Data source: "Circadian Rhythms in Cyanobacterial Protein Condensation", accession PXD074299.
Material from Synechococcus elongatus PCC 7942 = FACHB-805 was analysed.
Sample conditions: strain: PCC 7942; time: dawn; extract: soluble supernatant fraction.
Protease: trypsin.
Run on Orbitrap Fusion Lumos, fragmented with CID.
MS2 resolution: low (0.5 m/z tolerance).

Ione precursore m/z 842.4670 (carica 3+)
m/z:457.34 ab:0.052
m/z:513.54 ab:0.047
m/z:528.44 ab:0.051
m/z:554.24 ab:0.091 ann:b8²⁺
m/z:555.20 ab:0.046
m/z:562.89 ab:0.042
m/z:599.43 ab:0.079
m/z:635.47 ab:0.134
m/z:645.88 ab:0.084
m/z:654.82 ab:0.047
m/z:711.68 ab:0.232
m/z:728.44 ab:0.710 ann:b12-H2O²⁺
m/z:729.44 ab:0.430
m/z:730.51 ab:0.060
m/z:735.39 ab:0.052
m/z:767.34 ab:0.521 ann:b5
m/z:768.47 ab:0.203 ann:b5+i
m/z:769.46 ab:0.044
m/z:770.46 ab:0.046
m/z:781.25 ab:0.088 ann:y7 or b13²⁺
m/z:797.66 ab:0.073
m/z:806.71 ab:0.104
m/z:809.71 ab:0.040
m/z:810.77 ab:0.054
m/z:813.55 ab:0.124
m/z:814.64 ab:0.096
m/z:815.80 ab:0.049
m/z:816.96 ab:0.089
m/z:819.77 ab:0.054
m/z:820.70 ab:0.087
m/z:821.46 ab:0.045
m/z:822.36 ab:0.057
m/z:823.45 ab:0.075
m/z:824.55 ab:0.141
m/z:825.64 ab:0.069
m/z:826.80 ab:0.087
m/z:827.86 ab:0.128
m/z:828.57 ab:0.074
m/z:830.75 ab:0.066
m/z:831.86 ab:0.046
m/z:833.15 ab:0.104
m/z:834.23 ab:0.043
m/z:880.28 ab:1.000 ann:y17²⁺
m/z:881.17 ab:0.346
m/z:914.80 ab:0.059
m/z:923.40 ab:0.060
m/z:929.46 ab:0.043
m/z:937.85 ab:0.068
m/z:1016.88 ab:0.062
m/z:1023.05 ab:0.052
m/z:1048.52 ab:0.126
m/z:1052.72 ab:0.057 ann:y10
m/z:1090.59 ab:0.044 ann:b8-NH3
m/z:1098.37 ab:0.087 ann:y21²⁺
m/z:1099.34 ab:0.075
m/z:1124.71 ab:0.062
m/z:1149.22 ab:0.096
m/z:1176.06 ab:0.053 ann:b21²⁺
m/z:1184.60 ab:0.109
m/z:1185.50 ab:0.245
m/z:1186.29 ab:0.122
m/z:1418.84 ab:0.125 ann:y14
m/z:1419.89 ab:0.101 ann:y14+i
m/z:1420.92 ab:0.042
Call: [TMT6plex]-TYGTN[Deamidated]AIRPIGVSAITVVGSYR (0.25)
Measured neutral mass: 2524.379 Da